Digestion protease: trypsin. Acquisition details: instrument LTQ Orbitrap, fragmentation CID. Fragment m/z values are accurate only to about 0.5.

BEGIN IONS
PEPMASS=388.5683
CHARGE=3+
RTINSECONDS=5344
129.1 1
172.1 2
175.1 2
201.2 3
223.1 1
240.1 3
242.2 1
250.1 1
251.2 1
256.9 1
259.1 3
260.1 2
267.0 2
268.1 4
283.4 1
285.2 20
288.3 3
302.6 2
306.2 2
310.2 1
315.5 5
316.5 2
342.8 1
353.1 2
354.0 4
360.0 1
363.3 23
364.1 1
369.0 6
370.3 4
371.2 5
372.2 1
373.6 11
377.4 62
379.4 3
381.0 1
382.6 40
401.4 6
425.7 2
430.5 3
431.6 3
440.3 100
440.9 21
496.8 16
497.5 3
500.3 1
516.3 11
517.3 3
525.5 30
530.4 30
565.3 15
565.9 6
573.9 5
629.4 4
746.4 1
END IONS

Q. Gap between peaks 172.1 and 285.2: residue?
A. The peaks are 113.1 apart, matching leucine or isoleucine (L/I) with residue mass 113.1.

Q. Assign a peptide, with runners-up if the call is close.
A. NGLLHIDLLR - 99%

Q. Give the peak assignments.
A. 172.1 [b2]; 201.2 [y3++]; 285.2 [b3]; 288.3 [y2]; 315.5 [y5++]; 373.6 [b7-H2O++ or b7-NH3++]; 401.4 [y3]; 440.3 [y7++]; 496.8 [y8++]; 516.3 [y4]; 525.5 [y9++]; 629.4 [y5]